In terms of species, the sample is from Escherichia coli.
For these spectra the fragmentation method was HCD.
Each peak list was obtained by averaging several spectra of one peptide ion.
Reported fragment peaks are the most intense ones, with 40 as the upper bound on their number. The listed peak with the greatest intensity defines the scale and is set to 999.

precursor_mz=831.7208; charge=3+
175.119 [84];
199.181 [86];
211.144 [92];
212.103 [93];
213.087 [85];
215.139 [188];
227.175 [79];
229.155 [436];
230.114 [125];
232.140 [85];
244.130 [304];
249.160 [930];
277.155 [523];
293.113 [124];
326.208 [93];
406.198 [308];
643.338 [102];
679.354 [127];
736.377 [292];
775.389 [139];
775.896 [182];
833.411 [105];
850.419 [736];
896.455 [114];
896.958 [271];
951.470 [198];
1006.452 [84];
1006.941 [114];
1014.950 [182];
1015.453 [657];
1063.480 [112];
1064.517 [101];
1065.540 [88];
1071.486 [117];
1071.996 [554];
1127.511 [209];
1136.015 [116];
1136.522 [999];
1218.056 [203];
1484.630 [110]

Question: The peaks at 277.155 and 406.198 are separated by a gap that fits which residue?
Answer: A difference of 129.043 is observed; it matches glutamate (E), residue mass 129.043.

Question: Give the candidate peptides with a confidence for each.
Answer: LYELC(ph)EIAREELTNGGYNIGR, probability 99%

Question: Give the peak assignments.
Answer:
ion	m/z
a2	249.160
y8	850.419
b2	277.155
b3	406.198
y7	736.377
y9	951.470
internal-LT	215.139
y14²⁺+i	775.896
y14²⁺	775.389
y6	679.354
internal-YE	293.113
y16²⁺	896.455
y2	232.140
y1	175.119